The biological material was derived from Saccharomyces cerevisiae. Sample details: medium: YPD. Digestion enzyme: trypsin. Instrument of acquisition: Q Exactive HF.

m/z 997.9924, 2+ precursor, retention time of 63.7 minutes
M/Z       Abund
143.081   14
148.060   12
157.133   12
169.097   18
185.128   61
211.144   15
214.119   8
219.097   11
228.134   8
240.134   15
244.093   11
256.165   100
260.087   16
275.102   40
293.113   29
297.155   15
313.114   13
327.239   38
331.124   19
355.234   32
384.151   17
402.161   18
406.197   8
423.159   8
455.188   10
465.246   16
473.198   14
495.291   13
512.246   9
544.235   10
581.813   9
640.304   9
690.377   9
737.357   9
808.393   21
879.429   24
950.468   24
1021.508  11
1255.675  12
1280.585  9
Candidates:
1. LAAVPAAGPASAGGAAAASGDAAAE	60%
2. anything else	40%
Measured neutral mass: 1993.970 Da
What each peak is:
- y(1), 148.060
- y(2), 219.097
- b(2), 185.128
- b(3), 256.165
- b(4), 355.234
- a(2), 157.133
- a(4), 327.239
- internal AAA, 214.119
- internal PAA, 240.134
- internal GDA, 244.093
- internal SGD, 260.087
- internal PAAG, 297.155
- internal ASGD, 331.124
- internal PAAGPA, 465.246